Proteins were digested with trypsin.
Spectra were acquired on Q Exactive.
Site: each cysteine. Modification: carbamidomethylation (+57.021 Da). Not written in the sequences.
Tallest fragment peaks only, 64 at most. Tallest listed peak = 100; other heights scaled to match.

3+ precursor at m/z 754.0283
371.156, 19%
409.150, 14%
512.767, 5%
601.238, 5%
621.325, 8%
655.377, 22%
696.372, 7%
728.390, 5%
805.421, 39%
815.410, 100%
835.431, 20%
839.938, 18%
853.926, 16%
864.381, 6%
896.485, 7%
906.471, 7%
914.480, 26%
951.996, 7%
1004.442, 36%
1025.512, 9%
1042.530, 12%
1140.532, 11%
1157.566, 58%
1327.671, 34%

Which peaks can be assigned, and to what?
655.377 is y_5; 815.410 is y_6; 914.480 is y_7; 1042.530 is y_8; 1157.566 is y_9; 1327.671 is y_11; 728.390 is y_12++; 805.421 is y_14++; 371.156 is b_3; 1004.442 is b_9; 1025.512 is y_8-NH3; 512.767 is y_8-H2O++; 1140.532 is y_9-NH3; 839.938 is y_15-H3PO4++; 835.431 is b_8-H3PO4; 906.471 is b_9-H3PO4; 409.150 is internal-QLS[+79.9663]

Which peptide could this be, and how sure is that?
1. [+42.0106]-AEQLS[+79.9663]PGKAVDQVCTFLFK - 0.99

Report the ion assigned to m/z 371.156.
m/z 371.156: b_3, the first 3 residues (AEQ), charge 1+.

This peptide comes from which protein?
E3 ubiquitin-protein ligase RNF113A (RNF113A, O15541), residues 2 to 20.

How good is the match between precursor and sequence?
Error -0.7 ppm vs. calculated m/z 754.0288.